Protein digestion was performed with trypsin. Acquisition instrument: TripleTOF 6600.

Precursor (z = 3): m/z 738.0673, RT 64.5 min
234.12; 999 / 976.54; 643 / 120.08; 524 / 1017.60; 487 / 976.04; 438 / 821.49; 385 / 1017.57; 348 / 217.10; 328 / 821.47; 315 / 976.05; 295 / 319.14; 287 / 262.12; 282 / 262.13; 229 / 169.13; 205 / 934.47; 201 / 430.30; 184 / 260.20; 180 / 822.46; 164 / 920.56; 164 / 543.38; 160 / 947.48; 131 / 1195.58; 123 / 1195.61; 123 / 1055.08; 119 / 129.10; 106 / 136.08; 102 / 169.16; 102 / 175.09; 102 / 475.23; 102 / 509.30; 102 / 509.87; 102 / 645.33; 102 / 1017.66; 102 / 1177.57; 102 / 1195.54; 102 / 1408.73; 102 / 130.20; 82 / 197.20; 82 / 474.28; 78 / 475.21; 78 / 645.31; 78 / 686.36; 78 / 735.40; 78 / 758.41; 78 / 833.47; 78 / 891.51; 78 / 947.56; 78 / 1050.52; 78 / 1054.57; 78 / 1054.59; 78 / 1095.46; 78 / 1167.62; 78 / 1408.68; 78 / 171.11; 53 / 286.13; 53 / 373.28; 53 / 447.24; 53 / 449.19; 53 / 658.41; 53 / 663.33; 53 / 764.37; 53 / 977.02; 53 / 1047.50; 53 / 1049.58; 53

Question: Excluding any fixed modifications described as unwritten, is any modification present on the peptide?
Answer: No modifications to list.

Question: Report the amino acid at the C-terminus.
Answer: Residue: lysine (K).

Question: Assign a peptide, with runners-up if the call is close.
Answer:
1. NFGLFRPDFTPVYDIGILK (prob. 99%)

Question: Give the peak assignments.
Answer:
- F immonium, 120.08
- y(1)-H2O, 129.10
- Y immonium, 136.08
- GL internal, 171.11
- a(2), 234.12
- y(2), 260.20
- b(2), 262.12
- b(3), 319.14
- y(3), 373.28
- y(4), 430.30
- GLFR internal, 474.28
- PVYD internal, 475.23
- y(9)^2+, 509.30
- y(5), 543.38
- PVYDIG internal, 645.33
- y(6), 658.41
- b(6), 735.40
- y(7), 821.49
- y(8), 920.56
- b(8), 947.48
- y(16)^2+, 947.56
- y(17)^2+, 976.04
- y(17)^2+ iso1, 976.54
- b(17)^2+, 977.02
- y(9), 1017.60
- y(18)^2+, 1049.58
- b(10)-H2O, 1177.57
- b(10), 1195.58

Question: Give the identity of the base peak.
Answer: m/z 234.12 represents a(2), namely the first 2 residues (NF), charge 1+, minus CO.

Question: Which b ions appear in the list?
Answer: b2, b3, b6, b8, b10 and b17.

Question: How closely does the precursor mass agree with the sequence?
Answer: The m/z should be 738.0649 in theory, so the error is +3.3 ppm.

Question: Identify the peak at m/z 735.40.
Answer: m/z 735.40 is b(6): the first 6 residues (NFGLFR), charge 1+.